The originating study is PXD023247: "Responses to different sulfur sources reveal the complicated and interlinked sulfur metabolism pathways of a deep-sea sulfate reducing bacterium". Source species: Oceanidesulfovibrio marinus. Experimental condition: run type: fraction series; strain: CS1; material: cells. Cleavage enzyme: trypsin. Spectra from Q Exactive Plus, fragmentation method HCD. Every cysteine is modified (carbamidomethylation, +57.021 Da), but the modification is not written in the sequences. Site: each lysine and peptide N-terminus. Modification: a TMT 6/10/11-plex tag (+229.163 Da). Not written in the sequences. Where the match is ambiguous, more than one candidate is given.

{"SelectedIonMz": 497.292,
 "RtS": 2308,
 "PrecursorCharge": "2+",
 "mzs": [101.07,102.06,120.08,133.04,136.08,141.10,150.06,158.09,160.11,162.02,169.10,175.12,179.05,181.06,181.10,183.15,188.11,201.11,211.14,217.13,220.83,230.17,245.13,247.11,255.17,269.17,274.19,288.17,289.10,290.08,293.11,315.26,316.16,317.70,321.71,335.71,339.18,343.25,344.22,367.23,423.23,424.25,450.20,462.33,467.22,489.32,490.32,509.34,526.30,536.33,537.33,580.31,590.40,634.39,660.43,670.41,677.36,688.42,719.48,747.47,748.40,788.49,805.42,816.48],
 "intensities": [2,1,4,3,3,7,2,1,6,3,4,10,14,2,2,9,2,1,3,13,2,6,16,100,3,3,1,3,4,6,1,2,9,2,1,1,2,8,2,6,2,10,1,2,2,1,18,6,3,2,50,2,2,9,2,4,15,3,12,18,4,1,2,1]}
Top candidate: HGIPIPM
Confidence: probable, 95%
Elemental formula: C43[13C]4H77N10[15N]O10S
Theoretical neutral mass: 992.5680 Da
Cleavages seen: 6 of 6
Termini: one end was not made by the enzyme
Assignments: 150.06 is y1, 247.11 is y2, 367.23 is b1, 424.25 is b2, 537.33 is b3, 634.39 is b4, 317.70 is b4++, 747.47 is b5, 509.34 is a3, 719.48 is a5, 183.15 is internal IP-CO, 211.14 is internal IP, 230.17 is tag ion